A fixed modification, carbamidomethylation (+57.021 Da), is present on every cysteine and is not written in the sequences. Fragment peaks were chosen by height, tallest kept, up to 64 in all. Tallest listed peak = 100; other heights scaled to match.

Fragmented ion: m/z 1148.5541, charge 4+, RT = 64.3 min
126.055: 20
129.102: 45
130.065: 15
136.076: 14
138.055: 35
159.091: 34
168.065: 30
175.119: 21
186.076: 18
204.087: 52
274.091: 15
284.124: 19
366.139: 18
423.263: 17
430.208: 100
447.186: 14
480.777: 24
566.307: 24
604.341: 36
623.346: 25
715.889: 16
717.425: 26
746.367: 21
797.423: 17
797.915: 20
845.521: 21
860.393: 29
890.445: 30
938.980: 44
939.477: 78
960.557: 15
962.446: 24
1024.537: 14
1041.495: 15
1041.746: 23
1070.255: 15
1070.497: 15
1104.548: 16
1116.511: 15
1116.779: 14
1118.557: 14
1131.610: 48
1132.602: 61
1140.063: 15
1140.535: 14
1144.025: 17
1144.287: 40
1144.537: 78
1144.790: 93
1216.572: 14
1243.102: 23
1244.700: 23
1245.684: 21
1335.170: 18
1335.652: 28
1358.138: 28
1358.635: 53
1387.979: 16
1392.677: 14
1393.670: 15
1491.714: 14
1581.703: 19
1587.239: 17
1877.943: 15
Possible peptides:
1. KWDPYKQGFGNVATNTDGKNYCGLPGEYWLGNDKISQLTR | highly likely
Mods: only the fixed ones | Molecular formula: C205H304N56O63S | Intensity explained: 43% | Cleavages seen: 15 of 39 | Source protein: Fibrinogen beta chain (FGB, P02675) | Protein positions: 295-334
Peak assignments:
Imm-Y 136.076
Imm-W 159.091
y1 175.119
internal PGE 284.124
y7^2 423.263
b3 430.208
internal PGEY 447.186
y8^2 480.777
y10^2 566.307
y5 604.341
y12^2 715.889
y6 717.425
b13^2 746.367
y13^2 797.423
y7 845.521
y15^2 890.445
y16^2 938.980
y16^2 isotope 939.477
b29^3 1116.511
y10 1131.610
y11 1244.700
y23^2 1335.170
b24^2 1358.138
b24^2 isotope 1358.635
y24^2 1392.677

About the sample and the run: The specimen is from Homo sapiens. Recorded for this sample: material: ejaculated spermatozoa. Enzymatic digestion was performed using trypsin. Fragmentation = HCD.